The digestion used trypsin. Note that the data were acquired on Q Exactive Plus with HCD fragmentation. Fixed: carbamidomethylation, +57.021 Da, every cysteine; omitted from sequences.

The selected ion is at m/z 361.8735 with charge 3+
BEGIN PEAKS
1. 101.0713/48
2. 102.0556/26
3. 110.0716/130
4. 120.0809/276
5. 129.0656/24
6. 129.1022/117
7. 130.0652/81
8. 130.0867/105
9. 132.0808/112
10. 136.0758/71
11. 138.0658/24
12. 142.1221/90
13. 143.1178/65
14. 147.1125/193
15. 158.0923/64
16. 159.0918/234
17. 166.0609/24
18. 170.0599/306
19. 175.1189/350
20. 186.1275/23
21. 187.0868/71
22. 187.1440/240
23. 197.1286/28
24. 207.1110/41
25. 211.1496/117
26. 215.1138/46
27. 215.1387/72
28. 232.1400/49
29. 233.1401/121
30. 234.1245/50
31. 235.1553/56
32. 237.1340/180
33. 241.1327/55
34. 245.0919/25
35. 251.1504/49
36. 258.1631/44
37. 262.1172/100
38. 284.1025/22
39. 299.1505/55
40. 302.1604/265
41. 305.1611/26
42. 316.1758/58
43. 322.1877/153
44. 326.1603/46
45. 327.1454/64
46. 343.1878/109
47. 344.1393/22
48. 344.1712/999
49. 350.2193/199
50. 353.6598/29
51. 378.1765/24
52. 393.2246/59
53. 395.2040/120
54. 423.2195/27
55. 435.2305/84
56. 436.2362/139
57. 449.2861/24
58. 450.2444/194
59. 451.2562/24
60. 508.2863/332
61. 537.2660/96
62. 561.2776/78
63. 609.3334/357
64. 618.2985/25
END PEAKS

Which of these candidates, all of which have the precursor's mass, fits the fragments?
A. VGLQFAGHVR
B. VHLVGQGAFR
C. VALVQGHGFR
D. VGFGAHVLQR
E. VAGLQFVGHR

Result: B, VHLVGQGAFR. Matched b and y ions per candidate: 1 for A, 7 for B, 2 for C, 1 for D and 1 for E.

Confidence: 0.99
Fragment ions:
ion	m/z
y1	175.1189
imm(F)	120.0809
b3	350.2193
y4	450.2444
b2	237.1340
y2	322.1877
imm(H)	110.0716
y5-NH3	561.2776
y1-NH3	158.0923
y3	393.2246
imm(Q)	101.0713
y2-NH3	305.1611
y6-NH3	618.2985
b4	449.2861